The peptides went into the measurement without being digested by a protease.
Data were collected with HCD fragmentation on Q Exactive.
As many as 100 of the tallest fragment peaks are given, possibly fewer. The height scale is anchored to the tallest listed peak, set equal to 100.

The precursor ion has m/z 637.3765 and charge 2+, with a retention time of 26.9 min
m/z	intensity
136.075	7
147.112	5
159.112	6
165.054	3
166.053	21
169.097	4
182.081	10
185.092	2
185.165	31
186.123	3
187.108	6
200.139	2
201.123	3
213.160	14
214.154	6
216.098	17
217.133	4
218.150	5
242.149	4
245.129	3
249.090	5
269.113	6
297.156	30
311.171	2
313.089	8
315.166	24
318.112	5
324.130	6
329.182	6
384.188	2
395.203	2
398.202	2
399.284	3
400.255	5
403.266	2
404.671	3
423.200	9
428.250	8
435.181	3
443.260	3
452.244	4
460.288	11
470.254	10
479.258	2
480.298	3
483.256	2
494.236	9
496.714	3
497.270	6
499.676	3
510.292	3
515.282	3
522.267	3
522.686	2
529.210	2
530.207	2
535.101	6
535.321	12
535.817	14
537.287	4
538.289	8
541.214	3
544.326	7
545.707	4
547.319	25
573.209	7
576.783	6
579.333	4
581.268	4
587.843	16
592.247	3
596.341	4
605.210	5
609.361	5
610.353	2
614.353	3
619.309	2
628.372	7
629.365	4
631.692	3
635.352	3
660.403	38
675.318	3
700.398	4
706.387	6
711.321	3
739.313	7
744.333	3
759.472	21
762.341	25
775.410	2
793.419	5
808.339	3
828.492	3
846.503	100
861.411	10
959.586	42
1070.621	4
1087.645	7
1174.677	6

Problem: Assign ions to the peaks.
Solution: y1 at 147.112 | a2 at 159.112 | b2-H2O at 169.097 | int. VL-CO at 185.165 | int. GK at 186.123 | b2 at 187.108 | y2-H2O at 200.139 | y2-NH3 at 201.123 | int. VL at 213.160 | int. QI-CO at 214.154 | int. SQ at 216.098 | y2 at 218.150 | int. QI at 242.149 | b3-H2O at 297.156 | int. SQI-H2O at 311.171 | b3 at 315.166 | int. SQI at 329.182 | a4 at 400.255 | y4 at 403.266 | b4 at 428.250 | y5-NH3 at 443.260 | y5 at 460.288 | y10 2+ at 480.298 | b5-H2O at 497.270 | b5 at 515.282 | y11-H2O 2+ at 535.321 | y11-NH3 2+ at 535.817 | y11 2+ at 544.326 | y6 at 547.319 | y12-NH3 2+ at 579.333 | y12 2+ at 587.843 | b6-H2O at 596.341 | b6 at 614.353 | p-H2O 2+ at 628.372 | y7 at 660.403 | y8 at 759.472 | y9-H2O at 828.492 | y9 at 846.503 | y10 at 959.586 | y11-NH3 at 1070.621 | y11 at 1087.645 | y12 at 1174.677

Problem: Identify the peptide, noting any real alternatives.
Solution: VSQISVLSGGKAK (prob. 99%)